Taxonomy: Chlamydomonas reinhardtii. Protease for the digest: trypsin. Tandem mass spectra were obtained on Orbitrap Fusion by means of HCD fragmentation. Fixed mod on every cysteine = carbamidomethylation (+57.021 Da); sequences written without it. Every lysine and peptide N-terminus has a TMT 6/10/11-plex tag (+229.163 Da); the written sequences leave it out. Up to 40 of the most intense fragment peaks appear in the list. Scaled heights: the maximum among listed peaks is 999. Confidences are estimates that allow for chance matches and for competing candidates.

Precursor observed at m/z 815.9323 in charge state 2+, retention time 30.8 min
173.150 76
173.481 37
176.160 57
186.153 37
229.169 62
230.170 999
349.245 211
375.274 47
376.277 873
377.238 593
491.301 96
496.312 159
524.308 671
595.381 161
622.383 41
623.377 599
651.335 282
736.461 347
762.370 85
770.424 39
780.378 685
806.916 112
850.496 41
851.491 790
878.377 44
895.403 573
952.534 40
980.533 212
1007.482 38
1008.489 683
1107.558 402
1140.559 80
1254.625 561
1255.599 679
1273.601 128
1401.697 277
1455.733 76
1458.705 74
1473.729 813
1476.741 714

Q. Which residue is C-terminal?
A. Residue: lysine (K).

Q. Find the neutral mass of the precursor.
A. 1629.850 Da, calculated as (m/z − 1.00728) × 2.

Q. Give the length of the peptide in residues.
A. 9 amino acid residues.

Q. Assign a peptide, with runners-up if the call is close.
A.
1) FFVLDECDK	near certain

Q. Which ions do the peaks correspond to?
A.
| m/z | ion |
|---|---|
| 230.170 | intact tag |
| 349.245 | a1 |
| 376.277 | y1 |
| 377.238 | b1 |
| 491.301 | y2 |
| 496.312 | a2 |
| 524.308 | b2 |
| 595.381 | a3 |
| 623.377 | b3 |
| 651.335 | y3 |
| 736.461 | b4 |
| 762.370 | y4-18 |
| 780.378 | y4 |
| 851.491 | b5 |
| 878.377 | y5-17 |
| 895.403 | y5 |
| 952.534 | a6 |
| 980.533 | b6 |
| 1008.489 | y6 |
| 1107.558 | y7 |
| 1140.559 | b7 |
| 1254.625 | y8 |
| 1255.599 | b8 |

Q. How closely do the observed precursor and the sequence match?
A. The deviation from the calculated m/z of 815.9312 is +1.4 ppm.

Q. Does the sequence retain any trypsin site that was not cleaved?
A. Missed cleavages: none.

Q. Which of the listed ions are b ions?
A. b1, b2, b3, b4, b5, b6, b7 and b8.